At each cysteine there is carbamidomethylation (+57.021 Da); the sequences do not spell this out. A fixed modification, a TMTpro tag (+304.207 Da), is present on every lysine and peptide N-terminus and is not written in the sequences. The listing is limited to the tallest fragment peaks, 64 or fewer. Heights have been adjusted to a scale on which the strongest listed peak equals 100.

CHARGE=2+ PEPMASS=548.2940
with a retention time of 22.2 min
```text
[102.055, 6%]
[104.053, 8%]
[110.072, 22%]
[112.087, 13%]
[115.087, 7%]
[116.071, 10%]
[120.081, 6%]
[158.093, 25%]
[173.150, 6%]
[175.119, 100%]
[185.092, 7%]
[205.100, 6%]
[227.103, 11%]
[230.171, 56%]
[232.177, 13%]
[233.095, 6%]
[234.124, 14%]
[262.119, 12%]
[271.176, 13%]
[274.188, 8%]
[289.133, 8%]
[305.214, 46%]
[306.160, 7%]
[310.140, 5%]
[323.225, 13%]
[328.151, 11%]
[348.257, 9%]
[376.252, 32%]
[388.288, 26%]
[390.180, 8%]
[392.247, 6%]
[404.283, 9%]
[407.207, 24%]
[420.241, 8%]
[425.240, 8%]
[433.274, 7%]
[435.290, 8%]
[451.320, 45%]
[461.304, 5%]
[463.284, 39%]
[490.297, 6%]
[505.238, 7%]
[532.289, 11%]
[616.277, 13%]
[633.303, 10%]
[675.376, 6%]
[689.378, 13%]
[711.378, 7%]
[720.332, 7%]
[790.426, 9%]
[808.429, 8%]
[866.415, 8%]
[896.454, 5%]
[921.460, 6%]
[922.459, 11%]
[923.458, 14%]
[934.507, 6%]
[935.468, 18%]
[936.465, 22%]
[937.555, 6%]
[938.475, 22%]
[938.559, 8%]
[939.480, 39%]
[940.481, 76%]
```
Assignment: ASPETMR - 0.95
Modified residues: only the fixed ones | Calculated mass: 1094.5715 Da | Mass error: +1.8 ppm | Backbone bonds with an ion: 5 of 6 | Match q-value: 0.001 | Neutral mass: 1094.573 Da | Order not fixed by the main ion series: P3-E4
Interpreted peaks: immonium E 102.055, immonium M 104.053, immonium R-NH3 112.087, y1-NH3 158.093, y1 175.119, y2-NH3 289.133, tag ion 305.214, y2 306.160, internal PET-H2O 310.140, internal PET 328.151, a1 348.257, b1 376.252, y3-NH3 390.180, y3 407.207, a2 435.290, b2 463.284, y5-NH3 616.277, y5 633.303, b4 689.378, y6 720.332, b5 790.426, b6 921.460

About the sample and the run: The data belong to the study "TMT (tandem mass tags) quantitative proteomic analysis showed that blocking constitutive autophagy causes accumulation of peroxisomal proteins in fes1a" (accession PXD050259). Sample from Arabidopsis thaliana. Sample conditions: material: seedlings; medium: MS solid medium. Digestion protease: trypsin. These are HCD spectra acquired on Q Exactive HF.